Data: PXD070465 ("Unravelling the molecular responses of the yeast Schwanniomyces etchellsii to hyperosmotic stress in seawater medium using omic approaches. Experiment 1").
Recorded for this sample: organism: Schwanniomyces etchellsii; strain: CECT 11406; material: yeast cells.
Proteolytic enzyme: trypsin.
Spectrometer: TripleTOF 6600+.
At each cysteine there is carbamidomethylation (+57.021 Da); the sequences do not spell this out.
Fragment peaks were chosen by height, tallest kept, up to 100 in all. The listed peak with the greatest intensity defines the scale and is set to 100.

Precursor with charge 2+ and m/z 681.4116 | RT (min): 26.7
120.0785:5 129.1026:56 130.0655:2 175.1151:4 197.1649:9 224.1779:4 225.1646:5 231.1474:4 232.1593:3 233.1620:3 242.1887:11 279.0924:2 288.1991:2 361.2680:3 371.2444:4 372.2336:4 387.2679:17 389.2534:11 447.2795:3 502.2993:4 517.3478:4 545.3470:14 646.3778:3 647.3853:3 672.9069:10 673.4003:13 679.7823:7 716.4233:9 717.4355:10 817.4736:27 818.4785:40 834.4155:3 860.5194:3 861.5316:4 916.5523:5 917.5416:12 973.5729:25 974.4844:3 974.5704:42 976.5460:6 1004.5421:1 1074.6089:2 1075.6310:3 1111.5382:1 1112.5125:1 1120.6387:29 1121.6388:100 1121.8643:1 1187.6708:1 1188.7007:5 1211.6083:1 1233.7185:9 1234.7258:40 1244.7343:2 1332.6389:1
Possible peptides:
* KLFGVTTLDVLR: 0.95
Monoisotopic mass: 1360.8078 Da; Error: +0.6 ppm; Matched intensity: 34%; Backbone bonds with an ion: 9 of 11; Order taken from the database: T7-L8, L11-R12
Peak annotations:
- y10+, 1120.6387
- y7+, 817.4736
- y9+, 973.5729
- y3+, 387.2679
- b5+, 545.3470
- b2+, 242.1887
- b3+, 389.2534
- p-NH3++, 672.9069
- y11+, 1233.7185
- y6+, 716.4233
- imm. F, 120.0785
- y8+, 916.5523
- b2-H2O+, 224.1779
- y4+, 502.2993
- a5+, 517.3478
- b3-NH3+, 372.2336
- b3-H2O+, 371.2444
- b8+, 860.5194
- b10+, 1074.6089
- y2+, 288.1991